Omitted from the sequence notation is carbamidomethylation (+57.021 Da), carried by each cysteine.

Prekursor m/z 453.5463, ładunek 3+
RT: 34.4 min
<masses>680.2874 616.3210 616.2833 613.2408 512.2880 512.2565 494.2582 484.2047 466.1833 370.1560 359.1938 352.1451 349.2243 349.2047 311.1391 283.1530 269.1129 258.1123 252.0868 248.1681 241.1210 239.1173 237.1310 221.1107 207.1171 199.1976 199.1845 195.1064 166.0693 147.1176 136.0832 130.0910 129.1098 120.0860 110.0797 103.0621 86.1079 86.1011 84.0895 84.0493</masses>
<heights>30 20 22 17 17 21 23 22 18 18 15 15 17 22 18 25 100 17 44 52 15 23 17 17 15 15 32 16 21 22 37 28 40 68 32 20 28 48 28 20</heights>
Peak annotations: y3 349.2047 | b3 370.1560 | b4 484.2047 | b5 613.2408 | y4-H2O 494.2582 | b3-H2O 352.1451 | b4-H2O 466.1833
Rank 1: MHTNESFYTTK, high, 90%
Molecular formula: C59H87N15O20S; Calculated monoisotopic mass: 1357.5973 Da; Precursor mass error: +14.6 ppm; Share of listed intensity explained: 13%; Bonds covered: 4 of 10; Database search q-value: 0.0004; Observed mass: 1357.617 Da

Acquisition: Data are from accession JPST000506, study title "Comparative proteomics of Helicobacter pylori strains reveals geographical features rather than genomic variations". Recorded for this sample: organism: Helicobacter pylori. Cleavage enzyme: trypsin.